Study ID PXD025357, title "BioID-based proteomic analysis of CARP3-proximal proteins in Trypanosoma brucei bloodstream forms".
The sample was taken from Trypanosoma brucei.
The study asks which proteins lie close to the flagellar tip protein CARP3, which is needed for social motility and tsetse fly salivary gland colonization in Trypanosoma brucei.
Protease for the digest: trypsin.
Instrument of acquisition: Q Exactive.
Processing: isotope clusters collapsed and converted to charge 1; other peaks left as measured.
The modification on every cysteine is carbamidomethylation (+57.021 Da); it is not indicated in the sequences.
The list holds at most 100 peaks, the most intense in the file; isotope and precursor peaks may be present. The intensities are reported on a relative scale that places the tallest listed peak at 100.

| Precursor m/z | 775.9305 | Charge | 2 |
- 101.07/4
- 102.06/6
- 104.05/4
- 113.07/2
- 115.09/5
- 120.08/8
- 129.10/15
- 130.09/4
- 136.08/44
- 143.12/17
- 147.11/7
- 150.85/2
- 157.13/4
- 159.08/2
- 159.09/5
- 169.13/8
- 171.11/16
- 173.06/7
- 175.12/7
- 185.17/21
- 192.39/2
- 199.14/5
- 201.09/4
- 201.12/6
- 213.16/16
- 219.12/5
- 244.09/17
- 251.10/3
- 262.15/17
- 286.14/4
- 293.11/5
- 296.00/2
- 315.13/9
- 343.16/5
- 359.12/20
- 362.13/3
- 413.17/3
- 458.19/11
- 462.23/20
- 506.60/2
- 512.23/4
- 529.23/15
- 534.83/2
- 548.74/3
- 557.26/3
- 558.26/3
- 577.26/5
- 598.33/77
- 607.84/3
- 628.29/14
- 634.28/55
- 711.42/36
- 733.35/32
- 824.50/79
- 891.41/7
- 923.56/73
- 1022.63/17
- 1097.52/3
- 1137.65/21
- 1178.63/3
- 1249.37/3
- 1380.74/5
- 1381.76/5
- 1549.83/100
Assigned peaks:
- y1 +R, 175.12
- y6, 598.33
- y7 +I, 711.42
- y8 +I, 824.50
- y9 +V, 923.56
- y10 +V, 1022.63
- y11 +D, 1137.65
- y14 +DGA, 1380.74
- b2 +AV, 171.11
- b3 +D, 286.14
- b4 +G, 343.16
- b6 +AD, 529.23
- b7 +V, 628.29
- b13, 1178.63
- a2, 143.12
- int(GT), 159.08
- int(DG), 173.06
- int(VI-CO), 185.17
- int(VV), 199.14
- int(VI), 213.16
- int(DGA), 244.09
- int(DGAD), 359.12
Candidates, best first:
1. AVDGADVVIIPAGTPR (confidence 99%)
Modifications: none | Theoretical neutral mass: 1549.8464 Da | Error: +0.0 ppm | Explained intensity: 52% | Bond coverage: 11 of 15 | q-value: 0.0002 | Protein match: Malate dehydrogenase (Tb10.70.5110, Q38BY9) | Protein positions: 72-87 | Organism: Trypanosoma brucei | Measured neutral mass: 1549.846 Da